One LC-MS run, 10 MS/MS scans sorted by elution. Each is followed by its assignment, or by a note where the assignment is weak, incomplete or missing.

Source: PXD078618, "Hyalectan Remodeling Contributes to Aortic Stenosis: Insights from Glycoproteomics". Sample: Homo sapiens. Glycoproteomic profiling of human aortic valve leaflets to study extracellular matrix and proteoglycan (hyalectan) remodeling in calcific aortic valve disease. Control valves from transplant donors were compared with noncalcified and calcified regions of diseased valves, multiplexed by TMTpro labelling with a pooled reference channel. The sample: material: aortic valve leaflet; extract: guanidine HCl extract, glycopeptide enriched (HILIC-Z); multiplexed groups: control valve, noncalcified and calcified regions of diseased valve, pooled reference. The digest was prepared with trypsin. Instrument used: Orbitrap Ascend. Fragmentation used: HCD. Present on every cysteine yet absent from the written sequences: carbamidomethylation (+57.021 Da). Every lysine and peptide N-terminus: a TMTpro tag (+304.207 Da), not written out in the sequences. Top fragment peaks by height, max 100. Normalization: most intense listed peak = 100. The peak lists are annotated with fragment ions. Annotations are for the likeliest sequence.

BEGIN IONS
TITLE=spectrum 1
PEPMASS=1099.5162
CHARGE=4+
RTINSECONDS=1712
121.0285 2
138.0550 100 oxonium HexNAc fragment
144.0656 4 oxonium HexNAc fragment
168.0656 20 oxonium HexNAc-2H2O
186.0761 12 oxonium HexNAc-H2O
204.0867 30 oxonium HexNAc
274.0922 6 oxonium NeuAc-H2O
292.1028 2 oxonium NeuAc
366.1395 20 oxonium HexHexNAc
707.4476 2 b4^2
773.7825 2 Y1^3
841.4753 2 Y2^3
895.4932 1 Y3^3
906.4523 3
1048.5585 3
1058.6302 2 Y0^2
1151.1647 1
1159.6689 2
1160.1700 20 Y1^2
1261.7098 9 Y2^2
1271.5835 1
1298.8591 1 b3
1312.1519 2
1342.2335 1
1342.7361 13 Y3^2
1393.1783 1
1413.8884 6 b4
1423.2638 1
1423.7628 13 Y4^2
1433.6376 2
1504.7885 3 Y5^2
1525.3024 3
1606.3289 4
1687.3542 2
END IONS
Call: KKEDALN(HexNAc5Hex6NeuAc1)ETR (very likely, 90%)

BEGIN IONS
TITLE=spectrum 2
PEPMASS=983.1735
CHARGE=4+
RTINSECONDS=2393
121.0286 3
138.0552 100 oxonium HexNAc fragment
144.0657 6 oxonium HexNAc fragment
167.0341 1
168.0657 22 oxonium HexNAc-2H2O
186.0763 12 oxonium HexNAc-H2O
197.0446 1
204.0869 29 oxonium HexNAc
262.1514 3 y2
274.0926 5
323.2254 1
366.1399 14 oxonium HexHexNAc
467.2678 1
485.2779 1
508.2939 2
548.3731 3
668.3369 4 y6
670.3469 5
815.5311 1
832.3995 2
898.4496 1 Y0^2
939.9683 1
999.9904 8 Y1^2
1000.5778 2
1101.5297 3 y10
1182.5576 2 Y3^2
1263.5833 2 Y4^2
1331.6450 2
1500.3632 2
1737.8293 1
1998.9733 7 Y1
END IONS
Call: FENQTGFPPPDSR plus an N-glycan near 2134 Da; its composition is open (very likely, 90%)

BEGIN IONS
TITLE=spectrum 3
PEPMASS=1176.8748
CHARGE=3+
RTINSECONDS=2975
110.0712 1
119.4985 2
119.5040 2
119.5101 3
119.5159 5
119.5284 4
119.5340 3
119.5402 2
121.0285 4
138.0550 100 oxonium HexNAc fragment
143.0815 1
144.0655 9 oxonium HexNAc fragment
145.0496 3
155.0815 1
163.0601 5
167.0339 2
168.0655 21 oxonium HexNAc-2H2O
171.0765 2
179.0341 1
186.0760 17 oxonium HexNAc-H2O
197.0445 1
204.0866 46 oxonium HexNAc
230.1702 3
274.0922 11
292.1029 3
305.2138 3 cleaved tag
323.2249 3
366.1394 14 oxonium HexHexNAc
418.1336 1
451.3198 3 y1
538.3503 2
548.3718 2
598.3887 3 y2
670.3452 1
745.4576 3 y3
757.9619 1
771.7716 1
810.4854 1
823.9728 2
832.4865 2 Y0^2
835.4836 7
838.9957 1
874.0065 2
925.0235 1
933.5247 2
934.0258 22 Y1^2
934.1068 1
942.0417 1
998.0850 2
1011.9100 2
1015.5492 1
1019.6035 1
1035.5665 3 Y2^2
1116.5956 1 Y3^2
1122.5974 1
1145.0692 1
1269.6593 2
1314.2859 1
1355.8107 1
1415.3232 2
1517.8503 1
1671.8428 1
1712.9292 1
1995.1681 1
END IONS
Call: NVSTNVFFK plus an N-glycan near 1865 Da; its composition is open (very likely, 90%)

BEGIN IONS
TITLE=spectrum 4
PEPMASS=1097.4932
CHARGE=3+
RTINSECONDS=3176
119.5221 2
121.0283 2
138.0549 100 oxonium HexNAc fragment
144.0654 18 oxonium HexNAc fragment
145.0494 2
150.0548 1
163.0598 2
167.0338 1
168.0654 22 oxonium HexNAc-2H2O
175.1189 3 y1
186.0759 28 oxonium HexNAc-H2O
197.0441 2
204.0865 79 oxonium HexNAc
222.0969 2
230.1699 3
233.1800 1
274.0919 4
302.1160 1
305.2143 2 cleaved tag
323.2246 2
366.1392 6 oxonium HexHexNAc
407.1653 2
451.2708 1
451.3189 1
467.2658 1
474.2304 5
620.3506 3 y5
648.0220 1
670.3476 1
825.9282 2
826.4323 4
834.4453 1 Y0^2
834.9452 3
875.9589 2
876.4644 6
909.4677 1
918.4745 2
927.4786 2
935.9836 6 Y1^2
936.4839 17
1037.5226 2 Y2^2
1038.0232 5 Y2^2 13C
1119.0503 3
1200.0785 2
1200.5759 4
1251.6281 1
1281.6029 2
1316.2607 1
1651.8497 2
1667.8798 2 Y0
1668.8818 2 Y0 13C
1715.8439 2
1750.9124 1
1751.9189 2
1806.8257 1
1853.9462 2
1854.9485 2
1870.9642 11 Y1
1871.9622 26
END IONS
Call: N(HexNAc4Hex5)NTVWEFANIR (very likely, 90%)

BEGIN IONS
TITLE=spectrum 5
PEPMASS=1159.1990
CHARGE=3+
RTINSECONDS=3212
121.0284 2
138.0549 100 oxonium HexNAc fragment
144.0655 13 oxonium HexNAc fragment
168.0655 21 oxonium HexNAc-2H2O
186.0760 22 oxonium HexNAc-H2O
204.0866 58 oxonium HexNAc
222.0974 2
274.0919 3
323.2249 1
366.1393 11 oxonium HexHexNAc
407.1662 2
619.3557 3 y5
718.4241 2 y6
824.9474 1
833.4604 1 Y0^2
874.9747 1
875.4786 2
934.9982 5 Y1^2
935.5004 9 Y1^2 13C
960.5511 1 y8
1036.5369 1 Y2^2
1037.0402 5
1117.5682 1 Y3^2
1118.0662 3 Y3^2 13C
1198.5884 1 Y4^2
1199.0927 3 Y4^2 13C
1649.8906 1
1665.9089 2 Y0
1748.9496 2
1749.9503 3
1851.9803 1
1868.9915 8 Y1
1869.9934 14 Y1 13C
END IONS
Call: NASEIEVPFVTR carrying about 1810 Da of N-glycan of unsettled composition (very likely, 90%)

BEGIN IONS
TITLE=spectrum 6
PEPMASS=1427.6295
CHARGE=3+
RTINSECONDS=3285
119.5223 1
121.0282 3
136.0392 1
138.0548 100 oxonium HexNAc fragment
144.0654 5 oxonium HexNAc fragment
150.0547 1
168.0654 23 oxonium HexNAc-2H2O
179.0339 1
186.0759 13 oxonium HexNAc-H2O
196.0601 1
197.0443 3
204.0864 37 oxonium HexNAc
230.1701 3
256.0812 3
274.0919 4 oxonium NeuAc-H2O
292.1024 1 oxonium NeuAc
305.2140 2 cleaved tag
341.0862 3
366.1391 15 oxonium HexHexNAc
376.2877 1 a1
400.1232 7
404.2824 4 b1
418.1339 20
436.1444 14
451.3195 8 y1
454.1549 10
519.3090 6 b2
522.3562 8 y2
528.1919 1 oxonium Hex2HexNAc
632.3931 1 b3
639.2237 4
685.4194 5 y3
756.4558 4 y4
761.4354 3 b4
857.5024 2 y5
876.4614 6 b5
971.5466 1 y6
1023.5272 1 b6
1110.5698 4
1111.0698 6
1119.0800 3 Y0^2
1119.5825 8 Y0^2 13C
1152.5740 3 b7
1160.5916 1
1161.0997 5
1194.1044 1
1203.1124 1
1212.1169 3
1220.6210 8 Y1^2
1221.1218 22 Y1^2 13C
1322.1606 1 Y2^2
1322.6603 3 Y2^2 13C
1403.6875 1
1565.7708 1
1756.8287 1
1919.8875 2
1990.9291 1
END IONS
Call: VDLEDFEN(HexNAc4Hex4NeuAc2)NTAYAK via the M+1 peak (very likely, 90%)

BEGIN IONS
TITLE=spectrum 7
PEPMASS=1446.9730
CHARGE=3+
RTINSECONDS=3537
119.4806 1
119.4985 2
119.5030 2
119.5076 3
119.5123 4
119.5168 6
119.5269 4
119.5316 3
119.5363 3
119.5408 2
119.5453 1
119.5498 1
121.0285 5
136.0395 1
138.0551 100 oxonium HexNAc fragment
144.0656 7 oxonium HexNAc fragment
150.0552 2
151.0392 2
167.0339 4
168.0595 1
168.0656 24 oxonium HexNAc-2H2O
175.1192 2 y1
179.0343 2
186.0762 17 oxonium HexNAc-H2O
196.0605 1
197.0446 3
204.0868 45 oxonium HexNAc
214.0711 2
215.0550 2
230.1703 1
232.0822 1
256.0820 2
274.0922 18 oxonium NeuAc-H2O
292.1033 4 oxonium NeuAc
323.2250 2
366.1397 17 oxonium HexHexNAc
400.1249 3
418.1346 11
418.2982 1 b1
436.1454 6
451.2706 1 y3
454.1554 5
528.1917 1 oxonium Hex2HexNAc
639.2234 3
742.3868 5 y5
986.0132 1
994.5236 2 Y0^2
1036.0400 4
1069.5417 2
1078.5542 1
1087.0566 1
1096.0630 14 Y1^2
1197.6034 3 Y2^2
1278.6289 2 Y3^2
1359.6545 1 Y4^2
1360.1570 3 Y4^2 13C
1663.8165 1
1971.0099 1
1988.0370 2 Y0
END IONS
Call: LANLTQGEDQYYLR plus an N-glycan near 2351 Da; its composition is open (very likely, 90%)

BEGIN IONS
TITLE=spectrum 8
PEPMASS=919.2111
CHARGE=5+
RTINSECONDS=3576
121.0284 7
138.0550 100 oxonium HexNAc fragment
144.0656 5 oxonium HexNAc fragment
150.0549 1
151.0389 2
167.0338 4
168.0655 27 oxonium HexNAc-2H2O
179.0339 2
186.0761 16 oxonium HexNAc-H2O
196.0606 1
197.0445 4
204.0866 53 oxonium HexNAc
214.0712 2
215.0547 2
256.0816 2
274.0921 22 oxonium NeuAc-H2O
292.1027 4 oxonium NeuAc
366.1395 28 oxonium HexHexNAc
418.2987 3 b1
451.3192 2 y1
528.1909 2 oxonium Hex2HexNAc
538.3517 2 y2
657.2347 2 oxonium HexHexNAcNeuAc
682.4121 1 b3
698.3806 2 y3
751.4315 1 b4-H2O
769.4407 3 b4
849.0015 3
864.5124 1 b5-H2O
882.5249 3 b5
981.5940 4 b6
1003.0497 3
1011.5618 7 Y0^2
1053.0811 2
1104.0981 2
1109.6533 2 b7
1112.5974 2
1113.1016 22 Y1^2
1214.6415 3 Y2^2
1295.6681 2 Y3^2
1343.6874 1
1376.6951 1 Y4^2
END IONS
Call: ITYSIVQTN(HexNAc5Hex6NeuAc2)CSK (very likely, 90%)

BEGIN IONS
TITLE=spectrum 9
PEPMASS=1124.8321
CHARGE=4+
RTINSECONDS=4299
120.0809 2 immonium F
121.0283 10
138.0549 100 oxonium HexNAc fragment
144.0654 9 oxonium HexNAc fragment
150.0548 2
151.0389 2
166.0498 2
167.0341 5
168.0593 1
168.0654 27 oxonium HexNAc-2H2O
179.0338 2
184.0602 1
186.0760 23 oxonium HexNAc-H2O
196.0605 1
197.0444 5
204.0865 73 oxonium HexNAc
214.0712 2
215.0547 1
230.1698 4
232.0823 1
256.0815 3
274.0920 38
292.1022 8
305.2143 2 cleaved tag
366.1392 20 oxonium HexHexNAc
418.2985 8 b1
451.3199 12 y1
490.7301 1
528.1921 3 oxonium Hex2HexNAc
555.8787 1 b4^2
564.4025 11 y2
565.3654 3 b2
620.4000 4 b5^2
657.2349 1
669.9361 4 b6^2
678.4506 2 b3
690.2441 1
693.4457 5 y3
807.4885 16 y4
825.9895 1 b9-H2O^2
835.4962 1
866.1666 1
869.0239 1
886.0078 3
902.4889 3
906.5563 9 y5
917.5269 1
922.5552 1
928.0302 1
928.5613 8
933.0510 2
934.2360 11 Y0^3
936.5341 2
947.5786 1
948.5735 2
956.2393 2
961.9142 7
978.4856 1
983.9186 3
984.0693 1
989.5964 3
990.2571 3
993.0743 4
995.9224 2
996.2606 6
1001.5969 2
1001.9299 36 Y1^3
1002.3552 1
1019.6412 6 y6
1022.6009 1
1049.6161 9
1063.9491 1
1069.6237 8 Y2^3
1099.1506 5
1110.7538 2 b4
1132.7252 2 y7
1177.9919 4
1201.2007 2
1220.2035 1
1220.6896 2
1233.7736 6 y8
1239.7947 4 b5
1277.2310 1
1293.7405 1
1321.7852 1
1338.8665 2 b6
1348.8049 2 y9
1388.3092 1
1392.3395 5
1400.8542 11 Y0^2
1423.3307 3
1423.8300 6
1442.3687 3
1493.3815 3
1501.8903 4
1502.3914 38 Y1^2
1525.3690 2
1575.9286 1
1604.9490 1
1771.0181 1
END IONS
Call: IFLKEVNDTLLVNELK, glycosylated (about 1696 Da of glycan, composition uncertain) (very likely, 90%)

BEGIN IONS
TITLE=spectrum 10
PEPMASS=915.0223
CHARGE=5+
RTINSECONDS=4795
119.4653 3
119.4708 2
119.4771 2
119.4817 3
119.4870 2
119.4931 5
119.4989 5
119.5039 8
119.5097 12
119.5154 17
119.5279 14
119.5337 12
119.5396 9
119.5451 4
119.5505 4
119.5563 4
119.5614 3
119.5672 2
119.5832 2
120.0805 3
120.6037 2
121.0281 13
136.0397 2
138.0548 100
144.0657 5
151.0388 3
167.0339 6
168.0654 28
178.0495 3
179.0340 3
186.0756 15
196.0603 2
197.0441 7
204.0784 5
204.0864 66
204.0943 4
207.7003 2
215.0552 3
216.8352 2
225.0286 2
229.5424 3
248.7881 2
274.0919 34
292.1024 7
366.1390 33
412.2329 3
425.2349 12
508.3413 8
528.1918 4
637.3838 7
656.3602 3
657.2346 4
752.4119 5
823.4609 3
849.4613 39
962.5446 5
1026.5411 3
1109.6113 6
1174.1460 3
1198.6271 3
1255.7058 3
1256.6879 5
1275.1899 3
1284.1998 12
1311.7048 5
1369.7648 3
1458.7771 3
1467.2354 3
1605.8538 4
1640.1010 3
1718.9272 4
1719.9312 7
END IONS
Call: unidentified